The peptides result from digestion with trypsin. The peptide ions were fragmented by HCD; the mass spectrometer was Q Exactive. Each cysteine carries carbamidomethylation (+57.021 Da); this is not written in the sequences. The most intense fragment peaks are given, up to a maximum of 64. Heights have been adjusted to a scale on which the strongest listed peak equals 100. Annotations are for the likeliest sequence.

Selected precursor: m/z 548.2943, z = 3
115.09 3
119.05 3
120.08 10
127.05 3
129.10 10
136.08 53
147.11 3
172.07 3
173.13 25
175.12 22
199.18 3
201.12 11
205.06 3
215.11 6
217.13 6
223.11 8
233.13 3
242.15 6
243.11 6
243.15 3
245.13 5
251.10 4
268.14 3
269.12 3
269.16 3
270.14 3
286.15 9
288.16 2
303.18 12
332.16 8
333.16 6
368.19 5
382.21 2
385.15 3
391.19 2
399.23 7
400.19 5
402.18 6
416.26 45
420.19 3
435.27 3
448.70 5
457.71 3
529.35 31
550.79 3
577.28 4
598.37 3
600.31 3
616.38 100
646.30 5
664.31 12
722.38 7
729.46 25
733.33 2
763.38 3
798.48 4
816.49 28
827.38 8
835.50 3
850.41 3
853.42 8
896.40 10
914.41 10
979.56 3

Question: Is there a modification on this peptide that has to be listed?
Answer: Yes, specifically oxidation on M1.

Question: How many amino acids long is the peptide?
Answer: Residues: 14.

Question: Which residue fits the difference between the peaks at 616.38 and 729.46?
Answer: The gap equals 113.08 and corresponds to leucine or isoleucine (L/I), which has a residue mass of 113.08.

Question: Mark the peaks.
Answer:
* 616.38 = y_5
* 136.08 = Y immonium
* 416.26 = y_3
* 529.35 = y_4
* 816.49 = y_7
* 173.13 = SL-CO internal
* 729.46 = y_6
* 175.12 = y_1
* 303.18 = y_2
* 664.31 = b_6
* 201.12 = SL internal
* 896.40 = b_8-H2O
* 120.08 = F immonium
* 914.41 = b_8
* 286.15 = y_2-NH3
* 223.11 = SY-CO internal
* 827.38 = b_7
* 332.16 = PFS internal
* 399.23 = y_3-NH3
* 333.16 = b_3
* 242.15 = LQ internal
* 217.13 = PF-CO internal
* 448.70 = b_8-H2O(2+)
* 245.13 = PF internal
* 646.30 = b_6-H2O
* 798.48 = y_7-H2O
* 577.28 = b_5
* 251.10 = SY internal
* 598.37 = y_5-H2O
* 457.71 = b_8(2+)
* 269.16 = b_3-CH4SO
* 205.06 = b_2
* 850.41 = b_8-CH4SO
* 270.14 = SLS-H2O internal
* 600.31 = b_6-CH4SO
* 763.38 = b_7-CH4SO
* 979.56 = y_8
* 288.16 = SLS internal

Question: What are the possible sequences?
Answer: M[Oxidation]GKPFSYSLSILQR
ID confidence: 99%

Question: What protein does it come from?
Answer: Dephospho-CoA kinase (Dephosphocoenzyme A kinase), putative (COPRO5265_0723, B5Y8H4, Coprothermobacter proteolyticus), residues 134 to 147.